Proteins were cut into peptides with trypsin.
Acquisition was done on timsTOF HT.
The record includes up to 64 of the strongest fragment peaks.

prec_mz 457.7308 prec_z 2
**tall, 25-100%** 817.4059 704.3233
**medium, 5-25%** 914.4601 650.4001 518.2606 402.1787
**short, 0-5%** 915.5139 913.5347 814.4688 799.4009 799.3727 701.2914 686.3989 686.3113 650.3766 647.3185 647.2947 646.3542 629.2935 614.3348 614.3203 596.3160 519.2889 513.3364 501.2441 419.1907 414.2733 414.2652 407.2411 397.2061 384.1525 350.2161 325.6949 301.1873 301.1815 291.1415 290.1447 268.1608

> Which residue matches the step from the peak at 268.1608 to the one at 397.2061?
The separation is 129.0453, consistent with glutamate (E) at residue mass 129.0426.

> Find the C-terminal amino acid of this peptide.
That is arginine (R).

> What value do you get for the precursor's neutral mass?
Neutral mass = 2 × (m/z − 1.00728) = 913.447 Da.

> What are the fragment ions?
290.1447 [y2], 419.1907 [y3], 518.2606 [y4], 647.2947 [y5], 704.3233 [y6], 817.4059 [y7], 268.1608 [b3], 397.2061 [b4], 629.2935 [y5-H2O], 686.3113 [y6-H2O], 799.4009 [y7-H2O], 914.4601 [p]

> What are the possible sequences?
- PLGEVEDR (99%)

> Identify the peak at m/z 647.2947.
Ion: y5. m/z: 647.2947. Corresponds to the last 5 residues (EVEDR), charge 1+.

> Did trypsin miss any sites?
Missed sites: 0.

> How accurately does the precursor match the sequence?
Computed m/z 457.7325, giving -3.8 ppm error.

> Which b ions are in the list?
b3 and b4.